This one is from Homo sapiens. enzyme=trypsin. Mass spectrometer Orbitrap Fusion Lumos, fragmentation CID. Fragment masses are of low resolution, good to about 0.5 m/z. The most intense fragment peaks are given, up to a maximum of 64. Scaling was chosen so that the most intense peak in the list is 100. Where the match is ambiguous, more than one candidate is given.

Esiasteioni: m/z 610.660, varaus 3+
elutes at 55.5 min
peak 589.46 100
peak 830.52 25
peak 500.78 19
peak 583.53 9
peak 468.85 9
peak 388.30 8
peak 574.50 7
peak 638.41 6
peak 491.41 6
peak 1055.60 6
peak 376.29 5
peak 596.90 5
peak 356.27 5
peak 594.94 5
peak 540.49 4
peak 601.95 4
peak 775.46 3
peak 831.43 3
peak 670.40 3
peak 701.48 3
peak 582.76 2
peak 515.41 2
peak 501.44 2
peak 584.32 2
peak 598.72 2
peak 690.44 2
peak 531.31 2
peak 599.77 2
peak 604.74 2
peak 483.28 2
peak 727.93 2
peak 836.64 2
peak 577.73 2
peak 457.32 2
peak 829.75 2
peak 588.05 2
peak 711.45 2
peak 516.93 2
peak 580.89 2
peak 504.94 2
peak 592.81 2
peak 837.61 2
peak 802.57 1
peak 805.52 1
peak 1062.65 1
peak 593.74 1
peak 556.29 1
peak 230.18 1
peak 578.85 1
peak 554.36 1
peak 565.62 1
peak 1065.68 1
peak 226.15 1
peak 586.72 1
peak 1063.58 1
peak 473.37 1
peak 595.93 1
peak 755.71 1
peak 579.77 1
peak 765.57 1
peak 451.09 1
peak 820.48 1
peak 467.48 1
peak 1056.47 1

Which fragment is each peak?
  376.29 y_1 +K(tmt)
  491.41 y_2 +D
  638.41 y_3 +M(ox)
  775.46 y_4 +H
  388.30 y_4++
  500.78 y_6++ +PQ
  515.41 b_3 +(tmt)-ATI
  701.48 b_4 +W
  830.52 b_5 +E
  1055.60 b_7 +PQ
  596.90 b_8++ +H
  670.40 b_9++ +M(ox)
  604.74 p-H2O+++
  831.43 b_5 isotope
  1056.47 b_7 isotope

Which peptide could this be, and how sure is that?
(tmt)-ATIWEPQHM(ox)DK(tmt)
Estimated confidence: near certain